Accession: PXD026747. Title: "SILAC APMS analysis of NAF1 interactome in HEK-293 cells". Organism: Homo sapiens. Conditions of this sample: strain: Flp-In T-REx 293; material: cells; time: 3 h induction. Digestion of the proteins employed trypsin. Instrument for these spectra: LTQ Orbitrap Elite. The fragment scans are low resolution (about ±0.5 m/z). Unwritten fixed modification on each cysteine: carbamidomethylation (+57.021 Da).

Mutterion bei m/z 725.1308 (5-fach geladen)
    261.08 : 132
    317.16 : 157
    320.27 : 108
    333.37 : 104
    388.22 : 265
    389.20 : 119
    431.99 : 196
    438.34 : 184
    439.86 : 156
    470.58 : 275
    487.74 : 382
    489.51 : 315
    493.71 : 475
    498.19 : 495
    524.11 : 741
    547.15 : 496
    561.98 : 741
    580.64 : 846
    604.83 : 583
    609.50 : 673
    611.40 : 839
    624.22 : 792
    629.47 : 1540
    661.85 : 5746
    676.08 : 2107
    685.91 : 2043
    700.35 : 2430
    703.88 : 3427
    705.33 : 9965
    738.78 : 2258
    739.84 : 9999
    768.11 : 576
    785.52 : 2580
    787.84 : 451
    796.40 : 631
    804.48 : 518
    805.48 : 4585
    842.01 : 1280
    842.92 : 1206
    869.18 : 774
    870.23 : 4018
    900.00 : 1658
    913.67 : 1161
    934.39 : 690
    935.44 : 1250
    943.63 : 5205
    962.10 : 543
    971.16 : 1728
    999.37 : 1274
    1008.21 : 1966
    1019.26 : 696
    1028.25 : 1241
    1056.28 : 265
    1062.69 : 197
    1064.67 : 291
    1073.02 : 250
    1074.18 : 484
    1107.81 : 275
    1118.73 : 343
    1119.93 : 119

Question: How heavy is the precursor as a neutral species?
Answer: 3620.618 Da, from (m/z − 1.00728) × 5.

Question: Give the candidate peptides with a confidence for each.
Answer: K[+4.0251]IALESEGR[+6.0201]PEEQMESDNCSGGDDDWTHLSSK[+4.0251] (secure, 99%)

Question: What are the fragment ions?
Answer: {"388.22": "b7++", "629.47": "b6-NH3", "738.78": "b19+++", "739.84": "b13++", "804.48": "a8", "842.01": "y15++", "1073.02": "y19++", "1107.81": "b19++"}